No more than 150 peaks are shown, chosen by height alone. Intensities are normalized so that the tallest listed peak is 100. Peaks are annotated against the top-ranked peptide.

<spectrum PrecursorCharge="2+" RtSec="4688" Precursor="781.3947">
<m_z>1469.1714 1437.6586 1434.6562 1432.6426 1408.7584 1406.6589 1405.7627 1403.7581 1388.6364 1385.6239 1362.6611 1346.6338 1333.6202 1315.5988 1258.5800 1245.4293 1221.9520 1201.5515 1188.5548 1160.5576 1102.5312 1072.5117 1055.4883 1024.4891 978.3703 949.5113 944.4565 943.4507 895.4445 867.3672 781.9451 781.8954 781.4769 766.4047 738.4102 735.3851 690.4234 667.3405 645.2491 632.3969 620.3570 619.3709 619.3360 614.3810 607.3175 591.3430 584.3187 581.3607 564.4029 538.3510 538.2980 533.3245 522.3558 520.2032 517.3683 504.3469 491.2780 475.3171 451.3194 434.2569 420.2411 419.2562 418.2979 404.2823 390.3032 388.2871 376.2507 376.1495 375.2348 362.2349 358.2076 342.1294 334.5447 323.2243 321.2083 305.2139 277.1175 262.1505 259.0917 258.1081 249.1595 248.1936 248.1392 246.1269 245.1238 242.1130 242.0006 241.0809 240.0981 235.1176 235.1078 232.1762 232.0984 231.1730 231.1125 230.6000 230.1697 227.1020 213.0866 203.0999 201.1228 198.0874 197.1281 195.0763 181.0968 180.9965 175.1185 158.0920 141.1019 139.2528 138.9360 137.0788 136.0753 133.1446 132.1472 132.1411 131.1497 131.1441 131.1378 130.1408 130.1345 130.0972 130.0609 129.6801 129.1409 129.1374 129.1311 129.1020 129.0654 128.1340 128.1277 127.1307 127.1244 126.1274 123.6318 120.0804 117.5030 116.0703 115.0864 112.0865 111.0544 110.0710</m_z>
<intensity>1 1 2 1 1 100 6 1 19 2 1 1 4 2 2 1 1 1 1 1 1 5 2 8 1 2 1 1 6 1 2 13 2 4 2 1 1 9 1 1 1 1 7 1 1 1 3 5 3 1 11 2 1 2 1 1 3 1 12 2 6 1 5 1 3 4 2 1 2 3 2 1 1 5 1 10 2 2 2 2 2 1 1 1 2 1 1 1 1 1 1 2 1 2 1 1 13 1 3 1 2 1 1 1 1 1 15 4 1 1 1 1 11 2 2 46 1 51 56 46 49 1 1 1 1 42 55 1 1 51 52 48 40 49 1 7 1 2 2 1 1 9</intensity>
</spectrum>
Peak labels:
175.1185  y1
262.1505  y2
375.2348  y3
538.2980  y4
667.3405  y5
943.4507  y7
362.2349  b1
491.2780  b2
619.3360  b3
766.4047  b4
895.4445  b5
1024.4891  b6
158.0920  y1-NH3
245.1238  y2-NH3
358.2076  y3-NH3
591.3430  a3
738.4102  a4
112.0865  imm R-NH3
120.0804  imm F
136.0753  imm Y
305.2139  intact tag
126.1274  reporter ion
127.1244  reporter ion
127.1307  reporter ion
128.1277  reporter ion
128.1340  reporter ion
129.1311  reporter ion
129.1374  reporter ion
129.1409  reporter ion
130.1345  reporter ion
130.1408  reporter ion
131.1378  reporter ion
131.1441  reporter ion
131.1497  reporter ion
132.1411  reporter ion
132.1472  reporter ion
133.1446  reporter ion
137.0788  imm Y iso1
944.4565  y7 iso1
Top candidate: [TMTpro]-GEQFEEYLSR (very strong)
Chemical formula: C63[13C]7H105N15[15N]2O23
Monoisotopic mass: 1560.7745 Da
Error: +0.2 ppm
Intensity explained: 69%
Bond coverage: 9 of 9
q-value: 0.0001
Organism: Mus musculus
Measured neutral mass: 1560.775 Da

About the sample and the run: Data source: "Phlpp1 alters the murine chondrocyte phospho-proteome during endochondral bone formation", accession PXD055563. The sample under study is from Mus musculus. Conditions of this sample: material: chondrocytes; extract: total protein (unenriched); fraction: 04. The proteins were cleaved with trypsin. Data acquired on Orbitrap Fusion Lumos.